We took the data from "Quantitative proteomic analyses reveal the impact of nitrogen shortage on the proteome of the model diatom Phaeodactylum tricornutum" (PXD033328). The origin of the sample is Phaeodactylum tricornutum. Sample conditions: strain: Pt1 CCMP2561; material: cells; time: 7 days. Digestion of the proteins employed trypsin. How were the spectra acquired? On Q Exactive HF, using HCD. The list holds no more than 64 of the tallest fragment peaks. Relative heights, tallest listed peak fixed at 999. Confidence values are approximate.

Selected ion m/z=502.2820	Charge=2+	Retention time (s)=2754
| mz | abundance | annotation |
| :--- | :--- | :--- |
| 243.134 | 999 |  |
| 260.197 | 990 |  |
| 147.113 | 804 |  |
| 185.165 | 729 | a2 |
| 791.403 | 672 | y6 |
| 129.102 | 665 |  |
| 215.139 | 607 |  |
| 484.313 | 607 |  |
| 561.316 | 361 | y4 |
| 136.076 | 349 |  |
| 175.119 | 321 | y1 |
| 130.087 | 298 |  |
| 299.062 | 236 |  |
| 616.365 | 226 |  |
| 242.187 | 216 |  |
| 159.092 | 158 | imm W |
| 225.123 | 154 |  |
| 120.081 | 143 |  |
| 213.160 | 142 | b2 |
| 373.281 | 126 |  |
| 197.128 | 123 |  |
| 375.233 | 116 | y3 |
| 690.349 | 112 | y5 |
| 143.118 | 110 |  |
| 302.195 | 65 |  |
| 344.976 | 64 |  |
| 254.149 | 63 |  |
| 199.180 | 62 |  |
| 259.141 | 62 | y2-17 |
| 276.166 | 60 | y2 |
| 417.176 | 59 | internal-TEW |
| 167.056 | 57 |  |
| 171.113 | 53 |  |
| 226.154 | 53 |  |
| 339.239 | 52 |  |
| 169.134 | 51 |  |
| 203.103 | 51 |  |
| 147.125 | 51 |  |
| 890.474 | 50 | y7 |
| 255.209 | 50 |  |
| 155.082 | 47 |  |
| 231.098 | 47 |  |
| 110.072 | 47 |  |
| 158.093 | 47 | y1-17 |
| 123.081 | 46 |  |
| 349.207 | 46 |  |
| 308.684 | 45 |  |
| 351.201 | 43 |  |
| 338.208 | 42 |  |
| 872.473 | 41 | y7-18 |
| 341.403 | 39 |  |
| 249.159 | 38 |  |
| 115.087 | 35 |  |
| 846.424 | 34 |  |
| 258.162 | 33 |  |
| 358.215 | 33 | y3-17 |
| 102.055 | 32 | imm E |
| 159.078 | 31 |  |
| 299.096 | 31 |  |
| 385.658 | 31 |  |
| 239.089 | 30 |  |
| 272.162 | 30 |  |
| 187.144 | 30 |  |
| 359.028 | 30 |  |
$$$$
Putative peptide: LVTEWVTR
How sure: 0.99
Modifications: none
Elemental formula: C46H74N12O13
Monoisotopic mass: 1002.5498 Da
Error: -0.4 ppm
Share of listed intensity explained: 27%
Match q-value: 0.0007
Source protein: Cytosol aminopeptidase domain-containing protein (PTTT1_LOCUS52134, A0A8J9XCY1)
Neutral mass: 1002.549 Da
Stretches of unproven order: none